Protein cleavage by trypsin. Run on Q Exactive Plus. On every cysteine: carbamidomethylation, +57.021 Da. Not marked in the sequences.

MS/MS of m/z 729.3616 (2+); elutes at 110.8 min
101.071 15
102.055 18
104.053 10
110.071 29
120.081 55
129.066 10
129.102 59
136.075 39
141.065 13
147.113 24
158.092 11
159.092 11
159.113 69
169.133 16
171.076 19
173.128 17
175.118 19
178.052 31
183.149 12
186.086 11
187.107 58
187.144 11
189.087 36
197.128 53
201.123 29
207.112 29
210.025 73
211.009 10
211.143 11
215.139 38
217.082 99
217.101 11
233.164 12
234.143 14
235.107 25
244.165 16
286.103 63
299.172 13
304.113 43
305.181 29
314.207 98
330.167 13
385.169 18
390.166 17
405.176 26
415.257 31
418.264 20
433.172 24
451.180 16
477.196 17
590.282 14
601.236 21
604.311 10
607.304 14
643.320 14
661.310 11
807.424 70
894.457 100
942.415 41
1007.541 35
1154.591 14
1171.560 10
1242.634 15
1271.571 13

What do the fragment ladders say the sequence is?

In neutral form, the 2+ precursor at m/z 729.3616 has a mass of 1456.709 Da.

With water plus a proton (19.018) as the starting point, the y ladder from the C-terminus reads:
y1 147.113: +128.095 = K
y2 234.143: +87.030 = S
y3 305.181: +71.038 = A
y4 418.264: +113.083 = L/I
y 807.424: +389.160 = a stretch that the mass alone does not identify
y 894.457: +87.033 = S
y 1007.541: +113.084 = L/I
What remains between the final y ion and the whole peptide (MH+)? 450.17 = a stretch that the mass alone does not identify

b ladder (N-terminus first), start = proton (1.007):
b2 217.082: +216.075 = a gap, perhaps D + T, or E + S
b3 304.113: +87.031 = S
b4 451.180: +147.067 = F

Sequence with mass gaps: {216.075}SFLS{389.160}LASK. L is written for L/I.

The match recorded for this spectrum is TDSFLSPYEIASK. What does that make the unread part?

TD weighs 216.075, for the gap of 216.075.
PYE weighs 389.159, for the gap of 389.160.
Whole peptide: calculated 1456.709 Da, measured 1456.709.

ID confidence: 99%
Labelled peaks: 894.457: y8 | 217.082: b2 | 807.424: y7 | 286.103: b3-H2O | 129.102: y1-H2O | 120.081: immonium F | 304.113: b3 | 136.075: immonium Y | 189.087: a2 | 1007.541: y9 | 305.181: y3 | 147.113: y1 | 433.172: b4-H2O | 418.264: y4 | 102.055: immonium E | 390.166: int(PYE) | 477.196: int(SPYE) | 451.180: b4 | 234.143: y2